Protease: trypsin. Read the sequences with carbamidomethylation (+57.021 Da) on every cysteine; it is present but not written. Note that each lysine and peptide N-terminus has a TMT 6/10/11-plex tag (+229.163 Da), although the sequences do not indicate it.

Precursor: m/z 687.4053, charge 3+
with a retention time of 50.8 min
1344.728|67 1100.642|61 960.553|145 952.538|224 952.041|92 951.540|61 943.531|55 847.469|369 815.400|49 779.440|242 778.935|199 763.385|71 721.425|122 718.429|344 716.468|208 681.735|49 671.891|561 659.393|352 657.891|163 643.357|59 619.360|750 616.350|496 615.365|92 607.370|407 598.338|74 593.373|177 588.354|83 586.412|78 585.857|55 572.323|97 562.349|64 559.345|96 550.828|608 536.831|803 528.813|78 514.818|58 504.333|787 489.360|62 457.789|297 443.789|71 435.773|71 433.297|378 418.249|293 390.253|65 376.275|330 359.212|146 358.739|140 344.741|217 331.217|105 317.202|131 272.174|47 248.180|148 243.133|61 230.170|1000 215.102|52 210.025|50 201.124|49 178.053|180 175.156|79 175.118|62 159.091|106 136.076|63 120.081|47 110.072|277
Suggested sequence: EKPTWLEVDAGK 0.99
Calculated monoisotopic mass: 2059.1922 Da; Share of listed intensity explained: 59%; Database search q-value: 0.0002; Order not fixed by the main ion series: P3-T4
What each peak is:
- y1, 376.275
- y2, 433.297
- y3, 504.333
- y4, 619.360
- y5, 718.429
- y6, 847.469
- y7, 960.553
- y10, 1344.728
- b1, 359.212
- b2, 716.468
- b2++, 358.739
- b4++, 457.789
- b5, 1100.642
- b5++, 550.828
- b6++, 607.370
- b7++, 671.891
- b8++, 721.425
- b9++, 778.935
- y7-NH3, 943.531
- a1, 331.217
- internal-VD, 215.102
- internal-LE, 243.133
- immonium W, 159.091
- intact tag, 230.170
- b9++ 13C, 779.440